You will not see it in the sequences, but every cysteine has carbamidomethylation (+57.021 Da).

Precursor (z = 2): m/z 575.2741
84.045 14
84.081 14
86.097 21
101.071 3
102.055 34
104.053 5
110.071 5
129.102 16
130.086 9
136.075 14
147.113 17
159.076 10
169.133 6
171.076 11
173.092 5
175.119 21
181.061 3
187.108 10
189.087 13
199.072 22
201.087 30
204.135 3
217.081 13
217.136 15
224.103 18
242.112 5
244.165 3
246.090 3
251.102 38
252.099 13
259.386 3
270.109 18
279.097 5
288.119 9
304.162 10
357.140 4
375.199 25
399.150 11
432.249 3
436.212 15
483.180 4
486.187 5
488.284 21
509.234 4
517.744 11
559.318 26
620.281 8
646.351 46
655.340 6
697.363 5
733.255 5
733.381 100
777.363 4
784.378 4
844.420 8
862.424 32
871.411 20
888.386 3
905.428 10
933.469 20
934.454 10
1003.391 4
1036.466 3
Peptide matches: {"ESAESSALAER": "firm, 99%"}
Modifications: none | Error: +2.3 ppm | Explained intensity: 60% | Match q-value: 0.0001 | Protein's organism: Nezara viridula
Ion assignments: 175.119 = y(1), 304.162 = y(2), 375.199 = y(3), 488.284 = y(4), 559.318 = y(5), 646.351 = y(6), 733.381 = y(7), 862.424 = y(8), 933.469 = y(9), 217.081 = b(2), 288.119 = b(3), 844.420 = y(8)-H2O, 199.072 = b(2)-H2O, 270.109 = b(3)-H2O, 399.150 = b(4)-H2O, 486.187 = b(5)-H2O, 102.055 = a(1), 189.087 = a(2), 159.076 = internal SA, 173.092 = internal AE-CO, 201.087 = internal AE, 84.045 = imm(E-H2O), 86.097 = imm(L/I)

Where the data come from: The sample originates from Nezara viridula. Experimental condition: material: salivary glands; sex and stage: mature female; extract: soluble protein extract, trypsin digest. The digest was prepared with trypsin. Which instrument? Q Exactive Plus.